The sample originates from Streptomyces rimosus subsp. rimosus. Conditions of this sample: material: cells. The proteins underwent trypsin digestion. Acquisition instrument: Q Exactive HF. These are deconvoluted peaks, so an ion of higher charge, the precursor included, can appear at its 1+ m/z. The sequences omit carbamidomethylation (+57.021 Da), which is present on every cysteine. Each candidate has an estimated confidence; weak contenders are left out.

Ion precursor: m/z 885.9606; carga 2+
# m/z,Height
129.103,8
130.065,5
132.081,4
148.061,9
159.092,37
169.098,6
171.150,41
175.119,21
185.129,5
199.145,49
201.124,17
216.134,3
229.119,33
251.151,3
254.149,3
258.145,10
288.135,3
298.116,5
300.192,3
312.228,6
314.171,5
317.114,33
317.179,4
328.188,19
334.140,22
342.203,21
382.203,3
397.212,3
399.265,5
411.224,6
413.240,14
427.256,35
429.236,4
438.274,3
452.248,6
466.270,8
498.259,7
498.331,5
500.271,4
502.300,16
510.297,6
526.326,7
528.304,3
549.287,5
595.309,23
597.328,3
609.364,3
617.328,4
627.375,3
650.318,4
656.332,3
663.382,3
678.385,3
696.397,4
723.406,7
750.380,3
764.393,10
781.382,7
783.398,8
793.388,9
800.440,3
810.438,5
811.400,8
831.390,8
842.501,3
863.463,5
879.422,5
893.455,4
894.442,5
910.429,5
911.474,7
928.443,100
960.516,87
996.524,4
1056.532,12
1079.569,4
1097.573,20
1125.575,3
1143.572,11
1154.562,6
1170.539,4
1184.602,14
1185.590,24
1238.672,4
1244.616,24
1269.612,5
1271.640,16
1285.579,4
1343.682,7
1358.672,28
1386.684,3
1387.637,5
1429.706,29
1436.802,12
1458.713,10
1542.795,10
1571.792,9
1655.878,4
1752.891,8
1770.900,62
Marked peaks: 175.12 (y1), 201.12 (a2), 229.12 (b2), 328.19 (int DIV), 342.20 (b3), 413.24 (b4), 500.27 (b5), 502.30 (y4), 549.29 (y9²⁺), 617.33 (y5), 656.33 (b7-H2O), 764.39 (y6), 783.40 (a8), 793.39 (b8-H2O), 811.40 (b8), 863.46 (y7), 960.52 (y8), 1079.57 (y9-H2O), 1097.57 (y9), 1184.60 (y10), 1269.61 (b12), 1271.64 (y11), 1358.67 (y12), 1429.71 (y13), 1542.80 (y14), 1655.88 (y15), 1770.90 (precursor)
Putative peptide: DLLASSSHPVFDIVDR, fairly confident
Chemical formula: C78H123N21O26; Bond coverage: 13 of 15; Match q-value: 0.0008; Species: Streptomyces rimosus; Observed mass: 1769.907 Da